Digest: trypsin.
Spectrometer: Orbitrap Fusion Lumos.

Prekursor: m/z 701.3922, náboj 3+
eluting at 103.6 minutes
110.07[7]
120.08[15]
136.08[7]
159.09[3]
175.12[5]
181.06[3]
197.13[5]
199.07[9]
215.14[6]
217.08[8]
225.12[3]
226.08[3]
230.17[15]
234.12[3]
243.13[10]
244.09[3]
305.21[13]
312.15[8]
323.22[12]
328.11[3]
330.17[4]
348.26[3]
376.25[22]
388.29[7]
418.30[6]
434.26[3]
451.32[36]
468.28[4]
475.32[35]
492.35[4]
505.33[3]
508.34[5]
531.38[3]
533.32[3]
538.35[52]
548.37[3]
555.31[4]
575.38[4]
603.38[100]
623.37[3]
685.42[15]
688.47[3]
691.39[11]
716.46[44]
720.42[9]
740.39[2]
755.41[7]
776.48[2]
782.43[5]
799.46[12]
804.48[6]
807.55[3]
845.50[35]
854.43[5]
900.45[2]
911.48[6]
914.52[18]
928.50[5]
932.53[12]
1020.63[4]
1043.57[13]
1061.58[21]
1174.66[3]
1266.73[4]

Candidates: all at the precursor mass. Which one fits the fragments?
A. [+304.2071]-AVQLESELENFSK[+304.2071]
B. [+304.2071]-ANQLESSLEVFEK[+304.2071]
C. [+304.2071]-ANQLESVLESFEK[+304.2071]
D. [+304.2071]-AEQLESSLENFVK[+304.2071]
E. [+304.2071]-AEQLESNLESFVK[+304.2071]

[+304.2071]-AVQLESELENFSK[+304.2071], labeled A.

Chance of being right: 99%
Fragment matches: 451.32 y1; 538.35 y2; 685.42 y3; 799.46 y4; 928.50 y5; 376.25 b1; 475.32 b2; 603.38 b3; 716.46 b4; 845.50 b5; 932.53 b6; 1061.58 b7; 1174.66 b8; 782.43 y4-NH3; 911.48 y5-NH3; 914.52 b6-H2O; 1043.57 b7-H2O; 348.26 a1; 575.38 a3; 688.47 a4; 199.07 int ES-H2O; 215.14 int LE-CO; 217.08 int ES; 225.12 int LE-H2O; 226.08 int EN-H2O; 243.13 int LE; 244.09 int EN; 312.15 int LES-H2O; 330.17 int LES; 120.08 imm. F; 305.21 intact tag